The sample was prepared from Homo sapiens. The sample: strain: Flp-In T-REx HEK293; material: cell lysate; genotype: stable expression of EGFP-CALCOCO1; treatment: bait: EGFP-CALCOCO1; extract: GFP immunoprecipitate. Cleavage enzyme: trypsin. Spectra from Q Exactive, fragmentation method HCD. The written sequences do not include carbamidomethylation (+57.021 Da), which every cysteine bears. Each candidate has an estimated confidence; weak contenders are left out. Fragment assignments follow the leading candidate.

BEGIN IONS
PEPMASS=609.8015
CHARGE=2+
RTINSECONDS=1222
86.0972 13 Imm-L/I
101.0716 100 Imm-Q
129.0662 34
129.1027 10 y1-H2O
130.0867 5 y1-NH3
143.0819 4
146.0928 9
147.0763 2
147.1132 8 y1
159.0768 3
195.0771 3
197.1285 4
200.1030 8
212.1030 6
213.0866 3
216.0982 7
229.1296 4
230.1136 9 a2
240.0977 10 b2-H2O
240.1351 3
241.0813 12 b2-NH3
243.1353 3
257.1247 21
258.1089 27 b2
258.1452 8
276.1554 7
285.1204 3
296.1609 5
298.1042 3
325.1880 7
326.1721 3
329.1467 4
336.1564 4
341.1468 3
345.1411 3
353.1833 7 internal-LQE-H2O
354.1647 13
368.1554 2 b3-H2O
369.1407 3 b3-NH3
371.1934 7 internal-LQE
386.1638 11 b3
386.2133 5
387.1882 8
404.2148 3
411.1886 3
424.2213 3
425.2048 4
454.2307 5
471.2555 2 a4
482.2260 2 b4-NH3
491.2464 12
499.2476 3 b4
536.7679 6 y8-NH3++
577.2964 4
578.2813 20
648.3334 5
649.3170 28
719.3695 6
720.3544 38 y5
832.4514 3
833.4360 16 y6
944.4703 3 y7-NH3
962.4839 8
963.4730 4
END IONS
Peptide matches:
1. EQQLQERCK	fairly confident, 95%
Formula: C48H83N17O18S
Error: +5.1 ppm
Intensity explained: 50%
Source protein: Early endosome antigen 1 (EEA1, Q15075)
Precursor neutral mass: 1217.588 Da
Order taken from the database: E1-Q2, Q5-C8